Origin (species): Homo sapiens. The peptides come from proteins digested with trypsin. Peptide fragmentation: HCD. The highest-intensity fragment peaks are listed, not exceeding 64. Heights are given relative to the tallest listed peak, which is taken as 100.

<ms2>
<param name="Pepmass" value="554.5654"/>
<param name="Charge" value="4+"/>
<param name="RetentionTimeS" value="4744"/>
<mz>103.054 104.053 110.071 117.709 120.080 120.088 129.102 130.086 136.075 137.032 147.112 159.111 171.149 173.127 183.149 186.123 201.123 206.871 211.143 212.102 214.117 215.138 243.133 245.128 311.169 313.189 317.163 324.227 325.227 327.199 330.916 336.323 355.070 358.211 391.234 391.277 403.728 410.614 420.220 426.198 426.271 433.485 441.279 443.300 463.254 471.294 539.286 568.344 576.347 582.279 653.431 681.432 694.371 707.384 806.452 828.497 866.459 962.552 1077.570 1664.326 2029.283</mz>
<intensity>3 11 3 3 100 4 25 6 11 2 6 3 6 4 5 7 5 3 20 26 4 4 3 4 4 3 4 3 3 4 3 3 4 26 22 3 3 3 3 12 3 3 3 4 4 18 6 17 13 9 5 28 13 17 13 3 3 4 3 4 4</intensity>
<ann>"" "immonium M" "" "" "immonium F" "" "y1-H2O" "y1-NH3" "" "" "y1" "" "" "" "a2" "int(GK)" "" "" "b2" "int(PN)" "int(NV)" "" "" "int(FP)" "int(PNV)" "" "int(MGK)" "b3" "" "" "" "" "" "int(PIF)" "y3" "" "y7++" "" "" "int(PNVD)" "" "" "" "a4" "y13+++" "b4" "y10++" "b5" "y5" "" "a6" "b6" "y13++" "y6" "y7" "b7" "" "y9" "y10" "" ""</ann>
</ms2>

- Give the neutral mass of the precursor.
  Neutral mass: 2214.232 Da; formula: (m/z − 1.00728) × 4.

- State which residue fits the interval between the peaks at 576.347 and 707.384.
  Taking the difference yields 131.037, in agreement with methionine (M), residue mass 131.040.

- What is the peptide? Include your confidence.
  IPIFPLFPNVDGVVMGKPFK [firm, 99%]

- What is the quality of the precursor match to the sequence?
  The expected m/z is 554.5642, making the error +2.2 ppm.

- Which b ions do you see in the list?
  b2, b3, b4, b5, b6 and b7.